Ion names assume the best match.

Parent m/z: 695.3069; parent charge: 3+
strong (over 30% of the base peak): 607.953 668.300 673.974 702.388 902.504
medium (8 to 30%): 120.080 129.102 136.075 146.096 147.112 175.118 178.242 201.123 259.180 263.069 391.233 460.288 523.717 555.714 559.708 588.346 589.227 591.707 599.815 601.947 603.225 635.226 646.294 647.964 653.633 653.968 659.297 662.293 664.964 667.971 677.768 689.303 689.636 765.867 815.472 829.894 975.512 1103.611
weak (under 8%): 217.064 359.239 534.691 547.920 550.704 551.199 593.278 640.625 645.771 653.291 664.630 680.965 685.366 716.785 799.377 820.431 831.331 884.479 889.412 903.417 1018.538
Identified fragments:
F immonium: 120.080
Y immonium: 136.075
y1: 175.118
b2: 263.069
y3: 359.239
y4: 460.288
y5: 588.346
y15^3: 607.953
y16^3: 646.294
precursor-CH4SO^3: 673.974
y6-NH3: 685.366
precursor-H2O^3: 689.303
precursor-NH3^3: 689.636
y6: 702.388
y13^2: 765.867
y7: 815.472
y14^2: 829.894
y8: 902.504
Ranked matches: {"M[Oxidation]DYQTLFNDSINQTLAR + a calcium ion in place of two protons (+37.947 Da) (site open)": 0.90}

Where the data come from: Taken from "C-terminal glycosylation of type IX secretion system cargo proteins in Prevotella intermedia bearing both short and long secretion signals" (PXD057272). The sample under study is from Prevotella intermedia ATCC 25611 = DSM 20706. Sample details: strain: ATCC 25611; medium: brain-heart infusion and tryptic soy broth with hemin, vitamin K and cysteine; time: 24 h growth. Digestion: trypsin. The instrument was Orbitrap Fusion Lumos.